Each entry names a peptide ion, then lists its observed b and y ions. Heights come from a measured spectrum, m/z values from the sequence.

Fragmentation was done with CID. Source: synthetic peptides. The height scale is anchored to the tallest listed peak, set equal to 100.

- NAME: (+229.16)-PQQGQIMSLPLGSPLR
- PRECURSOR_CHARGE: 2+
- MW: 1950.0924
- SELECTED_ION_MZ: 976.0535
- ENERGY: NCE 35
#m/z  Abundance  assignment
327.223  2  b1
385.256  9  y3
455.282  21  b2
470.285  2  y9^2
472.288  15  y4
529.309  18  y5
583.340  27  b3
592.347  1  y11^2
640.362  20  b4
642.393  13  y6
656.376  61  y12^2
739.446  100  y7
748.916  2  y14^2
768.420  65  b5
812.946  4  y15^2
852.530  31  y8
881.504  56  b6
939.562  45  y9
1012.545  40  b7
1070.603  62  y10
1099.577  53  b8
1183.687  37  y11
1212.661  69  b9
1309.714  24  b10
1311.745  40  y12
1368.767  57  y13
1422.798  16  b11
1479.819  18  b12
1496.825  19  y14
1566.851  19  b13
1624.884  6  y15
1776.988  18  b15

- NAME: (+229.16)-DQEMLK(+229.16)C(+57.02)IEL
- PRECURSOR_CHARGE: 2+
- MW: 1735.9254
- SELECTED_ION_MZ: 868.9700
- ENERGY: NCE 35
#m/z  Abundance  assignment
345.197  10  b1
473.256  3  b2
568.324  1  y7^2
602.298  26  b3
682.359  45  b7^2
733.339  10  b4
738.901  31  b8^2
803.423  100  b9^2
846.423  13  b5
891.517  9  y5
1004.601  8  y6
1135.642  9  y7
1203.681  3  b6
1264.684  3  y8
1392.743  7  y9

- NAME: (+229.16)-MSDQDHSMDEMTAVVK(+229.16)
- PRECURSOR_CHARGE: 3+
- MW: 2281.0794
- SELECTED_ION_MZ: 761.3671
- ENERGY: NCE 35
#m/z  Abundance  assignment
376.276  40  y1
448.243  1  b2
472.211  8  b6^2
475.344  88  y2
515.727  20  b7^2
563.270  17  b3
574.413  64  y3
581.247  11  b8^2
638.760  56  b9^2
645.450  44  y4
670.344  2  y10^2
691.328  4  b4
703.282  94  b10^2
738.873  7  y11^2
746.497  50  y5
768.802  18  b11^2
796.387  4  y12^2
806.355  15  b5
819.326  29  b12^2
854.844  70  b13^2
860.416  7  y13^2
877.538  17  y6
904.379  100  b14^2
917.929  2  y14^2
943.414  8  b6
953.913  41  b15^2
961.445  2  y15^2
1006.580  11  y7
1030.446  2  b7
1121.607  8  y8
1161.487  1  b8
1252.648  3  y9
1339.680  3  y10

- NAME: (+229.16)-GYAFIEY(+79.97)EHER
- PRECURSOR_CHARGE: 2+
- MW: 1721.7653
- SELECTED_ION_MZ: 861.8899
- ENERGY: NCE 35
#m/z  Abundance  assignment
287.192  1  b1
441.220  4  y3
450.255  5  b2
521.292  7  b3
570.263  1  y4
668.361  8  b4
710.313  2  b9^2
774.834  5  b10^2
781.445  8  b5
813.293  100  y5
910.487  9  b6
942.335  4  y6
1055.419  6  y7
1153.517  1  b7
1202.488  7  y8
1273.525  3  y9
1282.559  4  b8
1419.618  1  b9
1436.588  1  y10
1548.661  4  b10

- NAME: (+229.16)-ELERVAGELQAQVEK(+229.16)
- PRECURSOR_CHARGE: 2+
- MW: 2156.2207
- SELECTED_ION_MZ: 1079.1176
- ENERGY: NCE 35
#m/z  Abundance  assignment
359.213  10  b1
376.276  70  y1
472.297  13  b2
505.318  48  y2
557.309  2  b8^2
601.339  23  b3
604.387  40  y3
613.851  2  b9^2
677.880  11  b10^2
700.901  2  y11^2
713.399  22  b11^2
732.445  24  y4
757.441  24  b4
777.428  24  b12^2
778.952  100  y12^2
803.482  52  y5
826.962  22  b13^2
843.473  10  y13^2
856.509  14  b5
891.483  59  b14^2
900.015  98  y14^2
927.546  23  b6
931.541  27  y6
984.568  16  b7
1044.625  72  y7
1113.610  68  b8
1173.668  10  y8
1226.694  23  b9
1230.689  37  y9
1301.726  36  y10
1354.753  44  b10
1400.795  36  y11
1425.790  28  b11
1553.849  37  b12
1556.896  21  y12
1652.917  39  b13
1685.938  8  y13
1781.959  88  b14
1799.022  14  y14

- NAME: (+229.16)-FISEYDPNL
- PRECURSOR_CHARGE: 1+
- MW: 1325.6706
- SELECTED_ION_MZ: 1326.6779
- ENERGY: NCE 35
#m/z  Abundance  assignment
490.323  3  b2
577.355  2  b3
706.397  8  b4
869.461  8  b5
984.488  100  b6
1195.583  7  b8

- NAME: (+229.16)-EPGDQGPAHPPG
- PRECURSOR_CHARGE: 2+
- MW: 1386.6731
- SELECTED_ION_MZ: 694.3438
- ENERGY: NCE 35
#m/z  Abundance  assignment
270.145  54  y3
359.213  12  b1
407.204  3  y4
456.266  1  b2
513.287  1  b3
559.775  57  b9^2
575.294  4  y6
608.301  18  b10^2
628.314  48  b4
632.315  4  y7
656.828  3  b11^2
756.373  5  b5
760.374  16  y8
813.394  6  b6
981.484  23  b8
1029.475  14  y11
1118.543  100  b9

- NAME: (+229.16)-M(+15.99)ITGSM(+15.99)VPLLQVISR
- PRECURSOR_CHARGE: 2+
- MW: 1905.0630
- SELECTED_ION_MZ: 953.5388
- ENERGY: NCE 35
#m/z  Abundance  assignment
925.583  100  y8
981.495  25  b7
1416.788  25  y13
1529.872  25  y14

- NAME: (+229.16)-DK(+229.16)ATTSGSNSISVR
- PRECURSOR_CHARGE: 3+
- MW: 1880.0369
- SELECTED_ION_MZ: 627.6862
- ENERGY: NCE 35
#m/z  Abundance  assignment
274.187  4  y2
338.193  11  y6^2
345.197  38  b1
351.731  17  b2^2
361.219  7  y3
387.250  28  b3^2
437.774  39  b4^2
453.736  1  y9^2
474.303  24  y4
488.297  18  b5^2
531.813  29  b6^2
554.783  4  y11^2
560.324  22  b7^2
561.336  13  y5
590.302  5  y12^2
603.840  24  b8^2
660.862  33  b9^2
675.378  11  y6
702.455  4  b2
704.378  84  b10^2
760.920  34  b11^2
762.410  17  y7
768.931  100  y13^2
773.492  9  b3
804.436  43  b12^2
819.432  26  y8
853.970  42  b13^2
874.540  3  b4
906.464  30  y9
975.588  1  b5
1007.512  25  y10
1108.559  12  y11
1179.596  8  y12

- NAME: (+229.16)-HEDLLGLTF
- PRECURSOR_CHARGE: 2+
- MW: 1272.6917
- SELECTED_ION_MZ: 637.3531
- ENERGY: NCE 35
#m/z  Abundance  assignment
267.134  35  y2
362.695  4  b4^2
367.229  3  b1
380.218  2  y3
419.237  23  b5^2
437.239  3  y4
447.748  100  b6^2
496.272  2  b2
504.290  73  b7^2
550.324  6  y5
554.814  82  b8^2
611.299  7  b3
663.408  1  y6
724.383  11  b4
837.467  34  b5
894.488  23  b6
907.477  1  y8
1007.572  73  b7
1108.620  1  b8

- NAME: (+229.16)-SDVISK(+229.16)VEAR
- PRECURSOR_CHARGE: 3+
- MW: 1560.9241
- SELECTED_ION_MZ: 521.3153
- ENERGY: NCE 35
#m/z  Abundance  assignment
175.119  4  y1
246.156  40  y2
317.202  2  b1
432.229  24  b2
459.782  2  y6^2
474.267  1  y4
516.324  1  y7^2
531.298  8  b3
544.839  11  b6^2
565.858  45  y8^2
594.374  13  b7^2
623.372  3  y9^2
644.382  3  b4
658.895  100  b8^2
694.414  14  b9^2

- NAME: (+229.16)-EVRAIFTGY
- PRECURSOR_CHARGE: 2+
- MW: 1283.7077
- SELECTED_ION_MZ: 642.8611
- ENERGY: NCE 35
#m/z  Abundance  assignment
182.081  4  y1
239.103  19  y2
340.150  15  y3
343.213  19  b4^2
359.213  44  b1
399.755  23  b5^2
458.281  17  b2
473.290  53  b6^2
487.219  20  y4
523.813  67  b7^2
552.324  100  b8^2
600.303  4  y5
614.382  24  b3
671.340  3  y6
685.419  8  b4
798.503  28  b5
827.441  20  y7
926.509  92  y8
945.572  32  b6
1046.620  11  b7
1103.641  15  b8